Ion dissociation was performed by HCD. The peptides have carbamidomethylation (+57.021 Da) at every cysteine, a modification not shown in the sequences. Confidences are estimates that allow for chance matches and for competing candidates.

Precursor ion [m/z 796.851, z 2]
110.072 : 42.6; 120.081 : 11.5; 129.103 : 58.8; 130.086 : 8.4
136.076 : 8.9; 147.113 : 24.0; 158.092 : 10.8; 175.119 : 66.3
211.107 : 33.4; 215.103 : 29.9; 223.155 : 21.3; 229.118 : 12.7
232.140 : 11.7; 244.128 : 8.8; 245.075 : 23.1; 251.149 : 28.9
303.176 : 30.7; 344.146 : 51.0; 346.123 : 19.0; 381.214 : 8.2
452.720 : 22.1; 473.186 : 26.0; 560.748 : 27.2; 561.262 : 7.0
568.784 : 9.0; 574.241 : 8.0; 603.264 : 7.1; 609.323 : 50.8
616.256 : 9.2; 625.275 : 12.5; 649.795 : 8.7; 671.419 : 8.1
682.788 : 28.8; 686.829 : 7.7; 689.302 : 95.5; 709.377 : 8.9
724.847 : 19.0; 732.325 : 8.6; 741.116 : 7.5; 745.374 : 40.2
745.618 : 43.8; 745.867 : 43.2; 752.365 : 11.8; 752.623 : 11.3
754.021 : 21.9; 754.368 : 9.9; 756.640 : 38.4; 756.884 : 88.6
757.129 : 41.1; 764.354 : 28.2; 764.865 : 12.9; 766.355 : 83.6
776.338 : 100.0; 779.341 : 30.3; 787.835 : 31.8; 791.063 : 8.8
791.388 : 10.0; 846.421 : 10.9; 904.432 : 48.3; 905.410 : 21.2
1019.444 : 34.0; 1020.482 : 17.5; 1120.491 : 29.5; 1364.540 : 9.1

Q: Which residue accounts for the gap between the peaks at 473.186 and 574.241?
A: The peaks are 101.055 apart, matching threonine (T) with residue mass 101.048.

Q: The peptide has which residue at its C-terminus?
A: Arginine, i.e. R.

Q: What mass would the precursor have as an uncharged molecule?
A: 1591.687 Da, where the mass equals 2 times (m/z − 1.00728).

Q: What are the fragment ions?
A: 158.09 y_1-NH3 | 175.12 y_1 | 211.11 b_2-H2O | 215.10 int. VD | 229.12 b_2 | 232.14 y_2 | 244.13 int. DK | 245.08 int. DE | 303.18 y_3 | 344.15 b_3 | 346.12 int. DET | 452.72 y_8^2 | 473.19 b_4 | 560.75 y_10^2 | 574.24 b_5 | 625.28 y_11^2 | 682.79 y_12^2 | 689.30 y_6 | 732.33 y_13^2 | 776.34 y_7 | 787.84 prec-H2O^2 | 904.43 y_8 | 1019.44 y_9 | 1120.49 y_10

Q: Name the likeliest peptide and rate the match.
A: [Acetyl]-SVDETDKSPCEAGR
Match probability: 99%

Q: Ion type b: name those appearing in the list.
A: b2, b3, b4 and b5.